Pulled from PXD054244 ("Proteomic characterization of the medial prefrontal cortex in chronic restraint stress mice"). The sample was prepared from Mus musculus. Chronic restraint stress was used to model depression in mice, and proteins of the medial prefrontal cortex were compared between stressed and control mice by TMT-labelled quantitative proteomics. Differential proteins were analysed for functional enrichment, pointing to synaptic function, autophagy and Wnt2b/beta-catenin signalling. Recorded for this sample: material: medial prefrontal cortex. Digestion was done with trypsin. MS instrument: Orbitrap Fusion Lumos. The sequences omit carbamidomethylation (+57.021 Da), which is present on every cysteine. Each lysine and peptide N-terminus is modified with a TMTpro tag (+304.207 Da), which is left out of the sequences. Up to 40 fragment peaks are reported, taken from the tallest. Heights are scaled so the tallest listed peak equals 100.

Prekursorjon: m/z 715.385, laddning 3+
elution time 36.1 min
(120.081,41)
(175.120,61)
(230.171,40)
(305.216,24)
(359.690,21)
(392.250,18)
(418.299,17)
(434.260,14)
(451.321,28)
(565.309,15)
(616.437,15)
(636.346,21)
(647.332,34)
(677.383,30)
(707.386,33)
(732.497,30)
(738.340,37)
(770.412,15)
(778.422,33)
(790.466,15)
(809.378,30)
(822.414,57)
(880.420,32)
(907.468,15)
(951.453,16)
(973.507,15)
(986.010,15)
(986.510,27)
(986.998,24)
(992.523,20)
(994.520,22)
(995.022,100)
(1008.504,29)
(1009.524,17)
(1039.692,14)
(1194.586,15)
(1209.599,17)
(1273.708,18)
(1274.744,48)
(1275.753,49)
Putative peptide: ATEALQTFRPAASSSFR, probability 0.90
Modifications: only the fixed ones; Theoretical neutral mass: 2143.1347 Da; Share of listed intensity explained: 22%; Cleavages seen: 4 of 16; Taxon: Mus musculus; Observed mass: 2143.133 Da; Residues the ladder does not order: A1-A4, Q6-R9, P10-F16
Fragment annotation: [(175.120, "y1 +R"), (822.414, "y8"), (677.383, "b4"), (790.466, "b5 +L"), (1209.599, "y11-NH3"), (120.081, "immonium F"), (305.216, "cleaved tag")]